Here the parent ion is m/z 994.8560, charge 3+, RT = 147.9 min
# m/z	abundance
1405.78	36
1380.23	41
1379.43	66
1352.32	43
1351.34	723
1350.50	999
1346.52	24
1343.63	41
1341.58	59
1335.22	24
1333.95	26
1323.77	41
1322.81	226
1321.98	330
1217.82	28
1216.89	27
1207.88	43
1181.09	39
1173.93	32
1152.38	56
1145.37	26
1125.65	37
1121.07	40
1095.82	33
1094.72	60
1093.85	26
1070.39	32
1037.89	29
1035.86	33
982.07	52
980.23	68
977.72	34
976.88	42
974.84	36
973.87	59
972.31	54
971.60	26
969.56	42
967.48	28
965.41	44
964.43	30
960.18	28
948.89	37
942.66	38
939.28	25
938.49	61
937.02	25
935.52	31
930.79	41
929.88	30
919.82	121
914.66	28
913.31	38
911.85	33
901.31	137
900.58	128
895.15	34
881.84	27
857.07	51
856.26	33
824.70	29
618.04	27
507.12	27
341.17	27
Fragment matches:
- 1094.72: y18(2+)
- 1321.98: y22(2+)
- 1350.50: y23(2+) +G
- 900.58: y23(3+)
- 341.17: b3 +[Carbamidomethyl]-IIG
Likeliest peptide: [Carbamidomethyl]-IIGPLEDSELFNQDDFHLLENIILK
Assignment confidence: 35%
Close rivals: n/a
Neutral mass: 2981.546 Da

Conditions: The sample material stems from Rattus norvegicus. Conditions of this sample: strain: A10 (ATCC CRL-1476); material: aortic vascular smooth muscle cells; medium: high glucose DMEM with 10% fetal bovine serum; treatment: rabbit serum control pull-down; extract: immunoprecipitate eluate. Protease used: trypsin. Data were collected with CID fragmentation on LTQ Orbitrap Elite. MS2 resolution: low (0.5 m/z tolerance).